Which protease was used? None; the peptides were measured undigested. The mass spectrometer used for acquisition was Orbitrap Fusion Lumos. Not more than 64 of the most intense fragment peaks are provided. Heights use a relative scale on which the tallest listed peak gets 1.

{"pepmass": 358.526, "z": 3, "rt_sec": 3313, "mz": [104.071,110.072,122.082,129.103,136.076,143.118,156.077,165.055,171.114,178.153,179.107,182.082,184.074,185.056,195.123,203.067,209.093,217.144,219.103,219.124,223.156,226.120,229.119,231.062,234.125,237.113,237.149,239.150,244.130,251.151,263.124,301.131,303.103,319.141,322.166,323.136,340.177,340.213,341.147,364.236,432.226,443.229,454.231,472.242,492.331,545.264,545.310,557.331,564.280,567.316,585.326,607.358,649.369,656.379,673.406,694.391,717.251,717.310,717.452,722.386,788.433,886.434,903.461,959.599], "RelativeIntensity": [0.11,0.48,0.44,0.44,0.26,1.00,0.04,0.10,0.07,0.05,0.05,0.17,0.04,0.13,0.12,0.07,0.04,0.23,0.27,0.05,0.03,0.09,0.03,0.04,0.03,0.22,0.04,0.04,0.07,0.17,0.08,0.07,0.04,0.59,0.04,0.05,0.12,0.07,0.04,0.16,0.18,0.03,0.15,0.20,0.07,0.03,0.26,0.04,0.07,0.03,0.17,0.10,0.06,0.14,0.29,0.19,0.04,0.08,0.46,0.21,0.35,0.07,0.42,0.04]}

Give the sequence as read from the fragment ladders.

With m/z 358.526 and charge 3+, the precursor has a neutral mass of 1072.556 Da.

y-ion series, C-terminus onward, starting at 19.018 (water plus a proton):
y1 182.082: +163.064 = Y
y2 319.141: +137.059 = H
y3 432.226: +113.085 = L/I
y4 545.310: +113.084 = L/I
y5 673.406: +128.096 = K
y6 788.433: +115.027 = D
y7 903.461: +115.028 = D
Step from the final y ion to the whole peptide (MH+): 170.10 = a gap, perhaps A + V, or G + L/I

The steps fix [gap 170.10]DDKLLHY, where a mass stands for residues that they leave open. Each L may be isoleucine.

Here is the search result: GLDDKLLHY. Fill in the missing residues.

GL accounts for the 170.10 gap (calc. 170.106).
Calculated mass 1072.555 Da; observed 1072.556 Da.

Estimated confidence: firm, 99%
Peak labels: 110.072: imm H; 136.076: imm Y; 143.118: a2; 171.114: b2; 182.082: y1; 203.067: int. DD-CO; 223.156: int. LH-CO; 229.119: int. LD; 231.062: int. DD; 244.130: int. DK; 251.151: int. LH; 301.131: y2-H2O; 319.141: y2; 364.236: int. LLH; 432.226: y3; 443.229: y7-H2O++; 472.242: int. LDDK; 492.331: int. KLLH; 545.310: y4; 656.379: y5-NH3; 673.406: y5; 788.433: y6; 886.434: y7-NH3; 903.461: y7